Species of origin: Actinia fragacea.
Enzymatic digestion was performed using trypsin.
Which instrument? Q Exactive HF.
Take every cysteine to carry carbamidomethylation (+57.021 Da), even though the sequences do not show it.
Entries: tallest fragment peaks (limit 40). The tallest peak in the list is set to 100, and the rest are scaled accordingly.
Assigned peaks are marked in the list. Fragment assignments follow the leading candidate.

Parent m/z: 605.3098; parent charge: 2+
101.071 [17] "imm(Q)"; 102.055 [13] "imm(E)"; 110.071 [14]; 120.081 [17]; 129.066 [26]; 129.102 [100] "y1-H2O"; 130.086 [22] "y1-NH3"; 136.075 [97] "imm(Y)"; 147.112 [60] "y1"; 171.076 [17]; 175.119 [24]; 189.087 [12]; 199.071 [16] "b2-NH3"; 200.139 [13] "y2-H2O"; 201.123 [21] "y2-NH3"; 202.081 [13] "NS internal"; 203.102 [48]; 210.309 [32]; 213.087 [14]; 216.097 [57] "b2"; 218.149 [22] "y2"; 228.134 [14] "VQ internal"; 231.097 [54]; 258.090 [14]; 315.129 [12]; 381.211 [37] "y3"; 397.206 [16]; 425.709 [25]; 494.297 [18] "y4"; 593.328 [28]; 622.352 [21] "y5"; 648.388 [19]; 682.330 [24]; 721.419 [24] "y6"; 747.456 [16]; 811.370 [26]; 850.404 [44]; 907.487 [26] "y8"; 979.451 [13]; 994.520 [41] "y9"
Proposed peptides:
1. TNSGEVQIYAK, 99%
Mods: none
Bond coverage: 8 of 10
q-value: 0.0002
Protein: Metalloendopeptidase (LOC116288032, A0A6P8H2I2)
Order not shown by the fragments: T1-N2, G4-E5
Another precursor seems to contribute: TEEPCPVSYK/2 at m/z 605.27, with b2 (231.097); y3 (397.206); y5 (593.328); y7 (850.404); y8 (979.451)